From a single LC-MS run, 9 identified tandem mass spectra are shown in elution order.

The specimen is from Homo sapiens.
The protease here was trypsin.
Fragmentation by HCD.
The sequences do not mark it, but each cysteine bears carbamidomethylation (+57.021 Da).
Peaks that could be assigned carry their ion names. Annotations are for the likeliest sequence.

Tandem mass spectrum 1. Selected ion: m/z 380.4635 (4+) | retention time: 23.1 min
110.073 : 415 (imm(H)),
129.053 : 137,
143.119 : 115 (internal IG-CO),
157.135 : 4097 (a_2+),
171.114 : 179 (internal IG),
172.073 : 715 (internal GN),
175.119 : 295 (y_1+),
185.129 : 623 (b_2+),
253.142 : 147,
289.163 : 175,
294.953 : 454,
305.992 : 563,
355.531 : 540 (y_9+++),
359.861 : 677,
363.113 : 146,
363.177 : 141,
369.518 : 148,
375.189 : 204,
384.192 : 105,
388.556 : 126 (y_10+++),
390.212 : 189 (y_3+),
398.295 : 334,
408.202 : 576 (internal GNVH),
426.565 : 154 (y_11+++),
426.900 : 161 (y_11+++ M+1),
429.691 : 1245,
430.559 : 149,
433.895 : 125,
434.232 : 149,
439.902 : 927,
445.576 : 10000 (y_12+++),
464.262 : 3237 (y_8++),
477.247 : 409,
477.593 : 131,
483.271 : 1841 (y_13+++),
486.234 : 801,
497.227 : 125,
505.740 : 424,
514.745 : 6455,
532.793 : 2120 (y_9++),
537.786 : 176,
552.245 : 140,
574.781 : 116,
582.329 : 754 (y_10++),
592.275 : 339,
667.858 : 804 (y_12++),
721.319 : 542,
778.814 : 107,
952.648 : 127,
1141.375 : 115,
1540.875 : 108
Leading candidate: AIGNVHPRGVQSQR
Confidence: 0.99
Not ruled out: none close
Mods: none | Theoretical neutral mass: 1517.8175 Da | Precursor mass error: +4.9 ppm | Precursor neutral mass: 1517.825 Da

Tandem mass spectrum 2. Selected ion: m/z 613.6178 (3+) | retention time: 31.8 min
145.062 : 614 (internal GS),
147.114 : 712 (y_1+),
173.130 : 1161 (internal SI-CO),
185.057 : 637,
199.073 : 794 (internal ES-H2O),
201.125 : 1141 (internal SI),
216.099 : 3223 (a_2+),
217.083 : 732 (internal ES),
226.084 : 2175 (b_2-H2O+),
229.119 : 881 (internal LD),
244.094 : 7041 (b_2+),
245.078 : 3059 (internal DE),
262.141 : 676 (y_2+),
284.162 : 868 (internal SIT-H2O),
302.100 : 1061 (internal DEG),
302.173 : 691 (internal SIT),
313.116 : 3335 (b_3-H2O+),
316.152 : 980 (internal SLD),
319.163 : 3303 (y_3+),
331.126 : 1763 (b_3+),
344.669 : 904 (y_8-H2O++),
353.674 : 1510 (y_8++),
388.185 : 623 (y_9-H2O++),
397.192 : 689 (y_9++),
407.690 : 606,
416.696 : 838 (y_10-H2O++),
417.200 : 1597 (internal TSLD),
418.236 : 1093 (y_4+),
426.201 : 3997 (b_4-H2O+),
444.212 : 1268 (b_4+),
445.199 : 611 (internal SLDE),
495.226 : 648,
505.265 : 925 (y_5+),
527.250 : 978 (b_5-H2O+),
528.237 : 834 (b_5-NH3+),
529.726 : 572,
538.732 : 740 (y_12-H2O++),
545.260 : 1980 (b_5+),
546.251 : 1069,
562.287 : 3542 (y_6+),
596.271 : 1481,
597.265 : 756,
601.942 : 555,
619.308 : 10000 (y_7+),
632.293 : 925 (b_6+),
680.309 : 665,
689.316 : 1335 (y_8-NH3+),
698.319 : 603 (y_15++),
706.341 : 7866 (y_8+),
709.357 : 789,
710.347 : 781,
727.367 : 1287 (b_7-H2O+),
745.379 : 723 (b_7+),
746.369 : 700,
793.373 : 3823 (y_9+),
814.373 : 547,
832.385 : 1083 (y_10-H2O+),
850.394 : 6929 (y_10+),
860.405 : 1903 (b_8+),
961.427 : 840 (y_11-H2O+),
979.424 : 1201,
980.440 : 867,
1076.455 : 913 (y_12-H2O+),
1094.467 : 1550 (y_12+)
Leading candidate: NESITSLDEGSSGGSVGN(deam)K
Confidence: 0.99
Not ruled out: none close
Mods: deamidation on N18 | Theoretical neutral mass: 1837.8177 Da | Precursor mass error: +7.5 ppm | Precursor neutral mass: 1837.832 Da

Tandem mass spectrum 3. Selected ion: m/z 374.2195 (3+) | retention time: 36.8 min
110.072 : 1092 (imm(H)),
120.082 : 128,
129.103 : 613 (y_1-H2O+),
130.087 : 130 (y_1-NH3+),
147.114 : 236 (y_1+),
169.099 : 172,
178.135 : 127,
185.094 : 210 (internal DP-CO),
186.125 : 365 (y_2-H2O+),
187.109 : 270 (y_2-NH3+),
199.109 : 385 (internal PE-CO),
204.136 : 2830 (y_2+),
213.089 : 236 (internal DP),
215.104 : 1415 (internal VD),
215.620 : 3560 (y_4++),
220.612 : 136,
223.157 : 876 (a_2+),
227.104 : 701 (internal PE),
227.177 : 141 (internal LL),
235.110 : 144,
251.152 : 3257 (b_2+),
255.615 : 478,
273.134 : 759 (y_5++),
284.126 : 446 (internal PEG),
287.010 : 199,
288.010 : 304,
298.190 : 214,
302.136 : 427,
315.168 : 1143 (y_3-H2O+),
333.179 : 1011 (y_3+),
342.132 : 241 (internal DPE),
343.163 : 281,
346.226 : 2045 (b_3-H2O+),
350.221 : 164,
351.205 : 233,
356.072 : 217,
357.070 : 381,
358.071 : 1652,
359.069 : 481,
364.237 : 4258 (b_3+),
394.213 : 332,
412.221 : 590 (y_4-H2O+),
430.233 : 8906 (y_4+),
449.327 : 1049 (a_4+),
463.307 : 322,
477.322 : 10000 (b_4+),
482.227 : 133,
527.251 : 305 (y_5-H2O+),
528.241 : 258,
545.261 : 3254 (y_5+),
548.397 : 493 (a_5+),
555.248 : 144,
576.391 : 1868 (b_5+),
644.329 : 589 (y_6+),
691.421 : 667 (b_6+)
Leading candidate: HLLLVDPEGK
Confidence: 0.99
Not ruled out: none close
Mods: none | Theoretical neutral mass: 1119.6288 Da | Precursor mass error: +7.0 ppm | Precursor neutral mass: 1119.637 Da

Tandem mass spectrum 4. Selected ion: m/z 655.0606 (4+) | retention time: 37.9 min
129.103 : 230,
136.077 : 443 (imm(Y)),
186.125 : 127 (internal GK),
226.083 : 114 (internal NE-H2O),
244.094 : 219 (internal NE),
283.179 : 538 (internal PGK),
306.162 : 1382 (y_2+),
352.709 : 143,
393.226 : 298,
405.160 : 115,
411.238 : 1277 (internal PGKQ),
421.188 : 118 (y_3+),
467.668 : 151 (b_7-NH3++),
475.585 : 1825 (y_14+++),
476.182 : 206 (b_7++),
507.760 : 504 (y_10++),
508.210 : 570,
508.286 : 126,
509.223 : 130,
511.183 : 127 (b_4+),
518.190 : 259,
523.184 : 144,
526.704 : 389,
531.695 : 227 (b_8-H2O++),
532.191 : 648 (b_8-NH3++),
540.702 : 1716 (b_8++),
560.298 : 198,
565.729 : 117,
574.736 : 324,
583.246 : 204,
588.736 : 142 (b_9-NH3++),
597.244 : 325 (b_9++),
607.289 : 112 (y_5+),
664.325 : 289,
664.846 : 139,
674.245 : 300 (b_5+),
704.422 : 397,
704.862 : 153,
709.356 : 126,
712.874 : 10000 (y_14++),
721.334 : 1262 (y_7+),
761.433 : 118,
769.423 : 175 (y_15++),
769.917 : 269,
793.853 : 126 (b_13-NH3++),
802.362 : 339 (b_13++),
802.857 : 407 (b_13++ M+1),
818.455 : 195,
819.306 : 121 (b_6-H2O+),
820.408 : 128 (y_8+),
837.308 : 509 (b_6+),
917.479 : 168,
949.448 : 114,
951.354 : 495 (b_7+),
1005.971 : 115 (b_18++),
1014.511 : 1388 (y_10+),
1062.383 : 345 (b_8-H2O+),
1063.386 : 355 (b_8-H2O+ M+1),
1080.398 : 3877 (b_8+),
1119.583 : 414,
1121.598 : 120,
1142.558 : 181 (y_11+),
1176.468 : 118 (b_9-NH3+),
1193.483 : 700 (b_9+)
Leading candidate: EDHEYYNEIPGKQPPVGGVSDMR
Confidence: 0.99
Not ruled out: none close
Mods: none | Theoretical neutral mass: 2616.1915 Da | Precursor mass error: +8.3 ppm | Precursor neutral mass: 2616.213 Da

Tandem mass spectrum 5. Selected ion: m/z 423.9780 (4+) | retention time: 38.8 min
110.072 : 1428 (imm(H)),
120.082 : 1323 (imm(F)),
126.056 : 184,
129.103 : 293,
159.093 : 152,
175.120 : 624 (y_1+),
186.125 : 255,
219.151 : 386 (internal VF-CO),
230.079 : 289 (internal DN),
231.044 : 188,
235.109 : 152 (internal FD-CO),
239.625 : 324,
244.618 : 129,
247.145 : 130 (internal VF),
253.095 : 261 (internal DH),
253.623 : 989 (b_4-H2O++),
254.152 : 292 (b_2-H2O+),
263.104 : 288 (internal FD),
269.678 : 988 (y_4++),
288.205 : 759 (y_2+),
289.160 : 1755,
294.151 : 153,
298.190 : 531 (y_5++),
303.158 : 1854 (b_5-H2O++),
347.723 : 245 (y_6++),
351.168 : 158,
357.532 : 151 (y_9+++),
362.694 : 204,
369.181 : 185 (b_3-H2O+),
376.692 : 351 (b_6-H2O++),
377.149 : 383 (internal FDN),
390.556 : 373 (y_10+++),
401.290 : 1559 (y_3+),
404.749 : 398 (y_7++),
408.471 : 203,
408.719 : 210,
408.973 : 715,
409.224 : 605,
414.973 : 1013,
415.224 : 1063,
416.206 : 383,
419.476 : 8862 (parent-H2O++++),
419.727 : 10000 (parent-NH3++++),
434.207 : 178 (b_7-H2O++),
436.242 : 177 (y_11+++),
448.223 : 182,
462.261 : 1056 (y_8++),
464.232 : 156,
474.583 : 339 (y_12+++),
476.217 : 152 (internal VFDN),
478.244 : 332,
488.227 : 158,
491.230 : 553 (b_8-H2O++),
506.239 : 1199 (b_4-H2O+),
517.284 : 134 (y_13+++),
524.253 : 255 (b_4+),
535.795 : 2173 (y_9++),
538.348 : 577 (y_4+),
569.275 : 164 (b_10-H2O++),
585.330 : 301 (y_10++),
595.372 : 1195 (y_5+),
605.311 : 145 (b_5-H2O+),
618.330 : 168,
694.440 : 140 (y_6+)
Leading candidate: (ac)-TKDHVFDNVGHLIR
Confidence: 0.99
Not ruled out: none close
Mods: acetylation on the N-terminus | Theoretical neutral mass: 1691.8744 Da | Precursor mass error: +5.0 ppm | Precursor neutral mass: 1691.883 Da

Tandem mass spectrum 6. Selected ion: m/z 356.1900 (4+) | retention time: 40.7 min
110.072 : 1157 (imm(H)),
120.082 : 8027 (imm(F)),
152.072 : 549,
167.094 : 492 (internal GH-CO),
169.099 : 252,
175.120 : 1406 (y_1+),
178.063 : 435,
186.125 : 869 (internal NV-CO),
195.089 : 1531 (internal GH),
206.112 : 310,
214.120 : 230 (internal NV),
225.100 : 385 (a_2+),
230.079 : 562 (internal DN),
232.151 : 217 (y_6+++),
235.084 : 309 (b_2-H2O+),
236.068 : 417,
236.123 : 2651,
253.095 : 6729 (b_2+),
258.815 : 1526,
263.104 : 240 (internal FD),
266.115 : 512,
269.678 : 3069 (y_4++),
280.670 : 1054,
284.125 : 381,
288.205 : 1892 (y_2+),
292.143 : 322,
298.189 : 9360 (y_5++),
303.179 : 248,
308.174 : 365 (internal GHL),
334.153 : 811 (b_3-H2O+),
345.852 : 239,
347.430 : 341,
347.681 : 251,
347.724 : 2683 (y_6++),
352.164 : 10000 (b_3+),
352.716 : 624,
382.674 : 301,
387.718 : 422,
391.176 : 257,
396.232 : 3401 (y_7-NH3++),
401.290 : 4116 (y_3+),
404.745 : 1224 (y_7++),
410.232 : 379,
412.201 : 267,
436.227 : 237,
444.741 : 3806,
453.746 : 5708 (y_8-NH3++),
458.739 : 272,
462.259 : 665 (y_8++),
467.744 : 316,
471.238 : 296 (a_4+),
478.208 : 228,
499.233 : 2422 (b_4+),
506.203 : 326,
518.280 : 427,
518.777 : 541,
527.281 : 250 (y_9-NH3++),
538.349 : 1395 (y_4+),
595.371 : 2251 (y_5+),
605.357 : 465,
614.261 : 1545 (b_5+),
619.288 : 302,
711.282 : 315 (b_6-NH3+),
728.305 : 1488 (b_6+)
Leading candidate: DHVFDNVGHLIR
Confidence: 0.99
Not ruled out: none close
Mods: none | Theoretical neutral mass: 1420.7211 Da | Precursor mass error: +6.8 ppm | Precursor neutral mass: 1420.731 Da

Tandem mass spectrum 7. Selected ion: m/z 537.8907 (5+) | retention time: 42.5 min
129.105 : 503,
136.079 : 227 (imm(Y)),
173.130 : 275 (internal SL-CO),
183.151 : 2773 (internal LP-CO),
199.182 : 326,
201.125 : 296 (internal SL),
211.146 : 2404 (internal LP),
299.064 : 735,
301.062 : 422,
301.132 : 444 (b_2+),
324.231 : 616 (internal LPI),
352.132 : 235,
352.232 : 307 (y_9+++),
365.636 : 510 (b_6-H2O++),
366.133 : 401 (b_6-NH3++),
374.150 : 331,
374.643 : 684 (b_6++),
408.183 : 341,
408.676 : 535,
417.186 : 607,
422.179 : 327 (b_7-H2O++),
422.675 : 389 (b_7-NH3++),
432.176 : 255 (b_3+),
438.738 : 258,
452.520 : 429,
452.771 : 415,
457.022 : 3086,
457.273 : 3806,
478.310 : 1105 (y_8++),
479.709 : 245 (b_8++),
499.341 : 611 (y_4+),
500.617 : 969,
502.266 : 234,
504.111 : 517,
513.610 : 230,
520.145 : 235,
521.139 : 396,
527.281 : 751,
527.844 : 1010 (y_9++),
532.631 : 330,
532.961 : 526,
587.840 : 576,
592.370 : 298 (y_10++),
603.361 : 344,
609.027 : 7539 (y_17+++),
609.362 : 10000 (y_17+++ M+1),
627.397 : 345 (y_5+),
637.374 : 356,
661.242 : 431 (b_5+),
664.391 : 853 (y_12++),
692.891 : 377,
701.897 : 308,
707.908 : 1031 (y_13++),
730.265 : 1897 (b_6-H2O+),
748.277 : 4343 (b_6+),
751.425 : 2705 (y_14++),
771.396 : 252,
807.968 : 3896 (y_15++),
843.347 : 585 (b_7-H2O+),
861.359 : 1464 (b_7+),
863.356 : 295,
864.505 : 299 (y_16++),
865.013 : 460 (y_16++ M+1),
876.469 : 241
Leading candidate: YHMDNSLPIISSGSEVSLKQPVRK
Confidence: 0.99
Not ruled out: none close
Mods: none | Theoretical neutral mass: 2684.3956 Da | Precursor mass error: +8.0 ppm | Precursor neutral mass: 2684.417 Da

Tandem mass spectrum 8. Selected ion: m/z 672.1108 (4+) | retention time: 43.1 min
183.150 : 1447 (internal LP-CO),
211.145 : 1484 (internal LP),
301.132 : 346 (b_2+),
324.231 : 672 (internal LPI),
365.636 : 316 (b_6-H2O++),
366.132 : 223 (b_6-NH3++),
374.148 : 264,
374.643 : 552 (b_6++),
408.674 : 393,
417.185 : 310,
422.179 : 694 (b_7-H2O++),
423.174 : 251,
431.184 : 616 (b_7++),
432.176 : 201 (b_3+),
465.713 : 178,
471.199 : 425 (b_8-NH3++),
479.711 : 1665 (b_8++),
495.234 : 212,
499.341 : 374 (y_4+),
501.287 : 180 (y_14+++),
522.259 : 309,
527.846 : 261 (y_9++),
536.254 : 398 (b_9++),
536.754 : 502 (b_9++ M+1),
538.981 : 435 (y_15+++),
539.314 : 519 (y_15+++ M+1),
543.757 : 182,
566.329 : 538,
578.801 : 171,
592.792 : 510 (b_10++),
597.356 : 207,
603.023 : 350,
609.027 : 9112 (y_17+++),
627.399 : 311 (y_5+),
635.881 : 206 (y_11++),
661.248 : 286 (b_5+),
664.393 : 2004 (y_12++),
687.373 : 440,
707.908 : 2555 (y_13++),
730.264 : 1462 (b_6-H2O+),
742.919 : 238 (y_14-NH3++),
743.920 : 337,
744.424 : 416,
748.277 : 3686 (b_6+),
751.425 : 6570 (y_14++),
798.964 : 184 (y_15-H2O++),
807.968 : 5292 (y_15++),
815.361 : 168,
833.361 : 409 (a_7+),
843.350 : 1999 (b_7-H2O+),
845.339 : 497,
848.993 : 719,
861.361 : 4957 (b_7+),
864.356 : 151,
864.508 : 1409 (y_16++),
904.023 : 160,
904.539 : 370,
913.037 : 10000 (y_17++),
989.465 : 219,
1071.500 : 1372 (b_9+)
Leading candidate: YHMDNSLPIISSGSEVSLKQPVRK
Confidence: 0.99
Not ruled out: none close
Mods: none | Theoretical neutral mass: 2684.3956 Da | Precursor mass error: +6.9 ppm | Precursor neutral mass: 2684.414 Da

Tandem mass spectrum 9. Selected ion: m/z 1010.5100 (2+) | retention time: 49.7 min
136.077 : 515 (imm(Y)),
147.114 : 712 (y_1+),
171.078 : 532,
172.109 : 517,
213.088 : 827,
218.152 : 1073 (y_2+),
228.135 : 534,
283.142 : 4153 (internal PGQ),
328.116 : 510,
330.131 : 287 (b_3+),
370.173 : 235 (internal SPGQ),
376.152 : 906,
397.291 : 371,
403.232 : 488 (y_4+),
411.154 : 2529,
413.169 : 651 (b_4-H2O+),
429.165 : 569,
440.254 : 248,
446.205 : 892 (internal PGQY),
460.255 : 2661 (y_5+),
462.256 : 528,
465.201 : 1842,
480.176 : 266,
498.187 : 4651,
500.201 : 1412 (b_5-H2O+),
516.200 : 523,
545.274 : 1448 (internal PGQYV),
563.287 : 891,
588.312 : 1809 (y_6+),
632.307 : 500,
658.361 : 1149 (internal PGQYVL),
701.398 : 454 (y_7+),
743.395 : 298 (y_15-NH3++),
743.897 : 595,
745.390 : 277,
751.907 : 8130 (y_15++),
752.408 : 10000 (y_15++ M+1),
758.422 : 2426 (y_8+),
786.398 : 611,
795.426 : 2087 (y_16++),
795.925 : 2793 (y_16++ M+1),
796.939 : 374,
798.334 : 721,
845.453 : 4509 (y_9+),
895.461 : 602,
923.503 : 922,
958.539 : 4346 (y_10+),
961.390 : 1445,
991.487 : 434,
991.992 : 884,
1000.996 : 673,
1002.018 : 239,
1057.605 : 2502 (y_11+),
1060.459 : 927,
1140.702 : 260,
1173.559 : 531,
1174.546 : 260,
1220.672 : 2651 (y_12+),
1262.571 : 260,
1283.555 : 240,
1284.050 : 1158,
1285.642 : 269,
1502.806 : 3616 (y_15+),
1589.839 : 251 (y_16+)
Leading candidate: (ac)-ESATSPGQYVLSGLQGGQAK
Confidence: 0.99
Not ruled out: none close
Mods: acetylation on the N-terminus | Theoretical neutral mass: 2018.9909 Da | Precursor mass error: +7.2 ppm | Precursor neutral mass: 2019.005 Da